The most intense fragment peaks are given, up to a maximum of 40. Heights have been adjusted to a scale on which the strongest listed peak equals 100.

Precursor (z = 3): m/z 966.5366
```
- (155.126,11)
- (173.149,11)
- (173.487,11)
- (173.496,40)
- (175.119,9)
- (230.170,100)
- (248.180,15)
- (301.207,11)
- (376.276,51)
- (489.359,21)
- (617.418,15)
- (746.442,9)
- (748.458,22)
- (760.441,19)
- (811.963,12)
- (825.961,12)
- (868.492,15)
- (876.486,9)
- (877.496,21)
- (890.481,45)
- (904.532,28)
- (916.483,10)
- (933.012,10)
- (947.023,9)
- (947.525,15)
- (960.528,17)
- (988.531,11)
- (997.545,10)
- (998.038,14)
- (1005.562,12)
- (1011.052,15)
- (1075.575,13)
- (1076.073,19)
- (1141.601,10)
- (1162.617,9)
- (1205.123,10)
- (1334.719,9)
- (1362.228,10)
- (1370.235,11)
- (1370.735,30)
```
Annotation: 376.28 [y1+]; 489.36 [y2+]; 617.42 [y3+]; 748.46 [y4+]; 877.50 [y5+]; 1005.56 [y6+]; 868.49 [y10++]; 933.01 [y11++]; 997.55 [y12++]; 301.21 [b1+]; 904.53 [b4+]; 1162.62 [b6+]; 760.44 [b7++]; 825.96 [b8++]; 890.48 [b9++]; 947.02 [b10++]; 1011.05 [b11++]; 1075.58 [b12++]; 1205.12 [b14++]; 988.53 [y6-NH3+]; 960.53 [parent-H2O+++]; 230.17 [tag ion]; 947.53 [b10++ isotope]; 1076.07 [b12++ isotope]
Top candidate: (+229.16)-AMK(+229.16)DEEK(+229.16)MEIQEMQLK(+229.16)
Estimated confidence: low, 50%
Runners-up: (+229.16)-AMK(+229.16)DEEK(+229.16)MELQEMQLK(+229.16) (low, 50%)
Leucine and isoleucine cannot be told apart here.
Neutral mass: 2896.588 Da

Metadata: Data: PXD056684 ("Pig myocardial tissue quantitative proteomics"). organism=Sus scrofa domesticus. Recorded for this sample: strain: Large White; material: myocardial tissue. The digestion used trypsin. Peptides were fragmented with HCD and the spectra were recorded on Orbitrap Fusion.